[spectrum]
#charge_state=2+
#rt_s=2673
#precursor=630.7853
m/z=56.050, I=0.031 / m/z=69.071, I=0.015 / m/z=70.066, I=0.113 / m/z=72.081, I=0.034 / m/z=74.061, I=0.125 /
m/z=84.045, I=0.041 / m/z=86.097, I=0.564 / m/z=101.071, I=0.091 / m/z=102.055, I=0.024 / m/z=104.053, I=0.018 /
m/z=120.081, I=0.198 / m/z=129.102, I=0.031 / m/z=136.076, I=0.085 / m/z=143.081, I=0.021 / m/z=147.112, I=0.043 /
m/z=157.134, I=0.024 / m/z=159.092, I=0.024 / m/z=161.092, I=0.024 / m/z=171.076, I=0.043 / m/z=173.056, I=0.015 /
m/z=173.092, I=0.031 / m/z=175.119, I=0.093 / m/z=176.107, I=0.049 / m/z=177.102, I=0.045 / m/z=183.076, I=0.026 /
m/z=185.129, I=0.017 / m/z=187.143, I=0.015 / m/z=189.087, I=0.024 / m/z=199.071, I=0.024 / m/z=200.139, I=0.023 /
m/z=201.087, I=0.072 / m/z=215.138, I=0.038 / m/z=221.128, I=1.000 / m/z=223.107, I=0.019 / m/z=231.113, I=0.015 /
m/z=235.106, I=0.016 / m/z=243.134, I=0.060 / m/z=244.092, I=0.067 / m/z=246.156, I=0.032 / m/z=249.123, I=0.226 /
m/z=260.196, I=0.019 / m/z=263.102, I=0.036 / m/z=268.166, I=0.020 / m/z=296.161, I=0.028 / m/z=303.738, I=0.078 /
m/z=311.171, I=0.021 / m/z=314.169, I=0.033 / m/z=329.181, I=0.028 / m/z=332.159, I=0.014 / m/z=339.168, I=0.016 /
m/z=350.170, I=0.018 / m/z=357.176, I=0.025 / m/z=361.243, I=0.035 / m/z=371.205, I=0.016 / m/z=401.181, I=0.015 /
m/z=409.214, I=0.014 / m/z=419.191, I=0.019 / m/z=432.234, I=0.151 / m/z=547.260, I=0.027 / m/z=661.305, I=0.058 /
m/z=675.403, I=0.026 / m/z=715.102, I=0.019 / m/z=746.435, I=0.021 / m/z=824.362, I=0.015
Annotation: 175.119 y1+ +R; 246.156 y2+ +A; 432.234 y3+ +W; 547.260 y4+ +D; 661.305 y5+ +N; 824.362 y6+ +Y; 249.123 b2+ +TF; 350.170 b3+ +T; 231.113 b2-H2O+; 332.159 b3-H2O+; 419.191 b4-H2O+; 74.061 a1+; 221.128 a2+; 161.092 internal TS-CO; 171.076 internal TS-H2O; 189.087 internal TS; 120.081 immonium F; 136.076 immonium Y; 159.092 immonium W
Best hit: TFTSYNDWAR, probability 0.99
Modified residues: none; Theoretical neutral mass: 1259.5571 Da; Error: -0.8 ppm; Share of listed intensity explained: 52%; Cleavages seen: 8 of 9; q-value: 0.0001; Protein's organism: Fructobacillus tropaeoli; Measured neutral mass: 1259.556 Da
Probable second peptide in the scan: EALEAAGASVTLK (2+), giving 147.112 y1+; 201.087 b2+; 260.196 y2+; 314.169 b3+; 361.243 y3+; 675.403 y7+; 746.435 y8+

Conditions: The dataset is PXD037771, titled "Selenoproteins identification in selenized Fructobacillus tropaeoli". Source organism: Fructobacillus tropaeoli. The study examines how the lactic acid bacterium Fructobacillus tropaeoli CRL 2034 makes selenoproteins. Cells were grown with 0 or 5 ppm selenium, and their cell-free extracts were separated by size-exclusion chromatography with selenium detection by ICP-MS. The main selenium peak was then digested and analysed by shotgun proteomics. The sample: strain: CRL 2034; material: cell-free extract; medium: MRSf; time: 24 h growth; extract: size-exclusion chromatography selenium peak fraction, trypsin digest. Peptides were generated by digestion with trypsin. Spectra were acquired by HCD fragmentation; the instrument was Q Exactive HF.